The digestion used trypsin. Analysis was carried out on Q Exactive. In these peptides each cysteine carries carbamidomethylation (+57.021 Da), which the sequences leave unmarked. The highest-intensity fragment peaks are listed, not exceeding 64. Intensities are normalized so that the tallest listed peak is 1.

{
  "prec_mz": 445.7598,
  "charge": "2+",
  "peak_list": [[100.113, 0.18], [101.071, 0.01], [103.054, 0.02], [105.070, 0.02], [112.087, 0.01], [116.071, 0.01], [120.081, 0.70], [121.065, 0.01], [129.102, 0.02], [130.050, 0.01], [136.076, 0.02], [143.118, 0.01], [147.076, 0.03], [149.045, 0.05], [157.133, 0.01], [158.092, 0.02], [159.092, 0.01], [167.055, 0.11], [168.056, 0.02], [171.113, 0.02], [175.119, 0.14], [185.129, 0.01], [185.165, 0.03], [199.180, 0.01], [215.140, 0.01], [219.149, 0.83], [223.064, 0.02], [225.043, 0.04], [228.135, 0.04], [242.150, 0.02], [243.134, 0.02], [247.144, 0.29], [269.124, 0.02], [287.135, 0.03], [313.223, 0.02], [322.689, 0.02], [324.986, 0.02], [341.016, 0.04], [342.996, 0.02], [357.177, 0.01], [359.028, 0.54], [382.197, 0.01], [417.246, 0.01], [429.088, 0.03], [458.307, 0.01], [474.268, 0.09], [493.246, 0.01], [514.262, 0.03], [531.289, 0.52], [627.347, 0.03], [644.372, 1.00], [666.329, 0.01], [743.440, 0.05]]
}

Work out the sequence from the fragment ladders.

Precursor at m/z 445.7598 and 2+, hence neutral mass 889.505 Da.

Start at 19.018 (water plus a proton) and follow the y series from the C-terminus:
y1 175.119: +156.101 = R
y(n) 531.289: +356.170 = residues not identified by this step
y(n) 644.372: +113.083 = L/I
y(n) 743.440: +99.068 = V
Mass difference, last y ion to MH+: 147.07 = F

b-ion ladder, read starting at the N-terminus, from a single proton (1.007):
b2 247.144: +246.137 = a mass that would fit F + V
b4 417.246: +170.102 = a mass that would fit A + V, or G + L/I
b5 474.268: +57.022 = G
What is left from the last b ion to MH+ less water: 398.23 = residues not identified by this step

Across the two ladders, b 417.246 to the complement of y 531.289: 57.02 = G
Across the two ladders, b 474.268 to the complement of y 175.119: 242.13 = a mass that would fit E + L/I, or K + N

Sequence with mass gaps: FVLGG[242.13]R. Leu and Ile weigh the same, so both are written L.

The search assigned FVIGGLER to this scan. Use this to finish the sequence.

242.13: LE, 242.127 by calculation
The peptide's calculated mass is 889.502 Da.

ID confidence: 99%
Ions assigned:
644.372: y(6)
219.149: a(2)
120.081: imm F
531.289: y(5)
247.144: b(2)
175.119: y(1)
474.268: b(5)
743.440: y(7)
228.135: int(IGG)
627.347: y(6)-NH3
514.262: y(5)-NH3
287.135: y(2)-NH3
171.113: int(IG)
322.689: y(6)++
243.134: int(LE)
158.092: y(1)-NH3
357.177: int(GGLE)
215.140: int(LE-CO)
417.246: b(4)
112.087: imm R-NH3
143.118: int(IG-CO)